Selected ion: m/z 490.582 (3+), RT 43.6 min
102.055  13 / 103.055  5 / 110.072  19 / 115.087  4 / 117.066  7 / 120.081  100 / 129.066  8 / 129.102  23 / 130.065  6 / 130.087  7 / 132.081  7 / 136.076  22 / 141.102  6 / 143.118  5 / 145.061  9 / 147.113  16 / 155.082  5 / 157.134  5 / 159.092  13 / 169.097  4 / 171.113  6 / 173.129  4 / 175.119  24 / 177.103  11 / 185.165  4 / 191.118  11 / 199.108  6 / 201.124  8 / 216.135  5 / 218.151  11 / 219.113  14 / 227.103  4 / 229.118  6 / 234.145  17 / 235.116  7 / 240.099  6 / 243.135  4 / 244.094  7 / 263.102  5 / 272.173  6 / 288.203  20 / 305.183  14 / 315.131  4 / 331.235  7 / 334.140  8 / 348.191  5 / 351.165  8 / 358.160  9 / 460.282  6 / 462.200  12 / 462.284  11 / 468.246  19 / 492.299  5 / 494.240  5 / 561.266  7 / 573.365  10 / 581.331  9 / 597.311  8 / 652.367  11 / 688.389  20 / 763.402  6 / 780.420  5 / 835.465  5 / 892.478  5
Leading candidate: FADQVEQALYASK
P(correct): 99%
PTMs: none
Molecular formula: C66H100N16O22
Bonds covered: 11 of 12
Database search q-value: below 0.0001
Source protein: 6-phosphogluconate dehydrogenase, decarboxylating (gndA, A0ABY6IFW0)
Order not shown by the fragments: F1-A2
Identified fragments:
147.113  y1
234.145  y2
305.183  y3
468.246  y4
581.331  y5
652.367  y6
780.420  y7
219.113  b2
334.140  b3
462.200  b4
561.266  b5
129.102  y1-H2O
130.087  y1-NH3
216.135  y2-H2O
763.402  y7-NH3
191.118  a2
201.124  internal VE-CO
229.118  internal VE
244.094  internal DQ
315.131  internal ADQ
348.191  internal ALY
102.055  immonium E
120.081  immonium F
136.076  immonium Y

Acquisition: The sample is from Streptomyces peucetius subsp. caesius. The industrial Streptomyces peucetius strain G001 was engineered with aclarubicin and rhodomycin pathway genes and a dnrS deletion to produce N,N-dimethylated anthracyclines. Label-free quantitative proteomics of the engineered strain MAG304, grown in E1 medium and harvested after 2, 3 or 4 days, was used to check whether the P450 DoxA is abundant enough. Cleavage enzyme: trypsin. Setup: Q Exactive HF, HCD.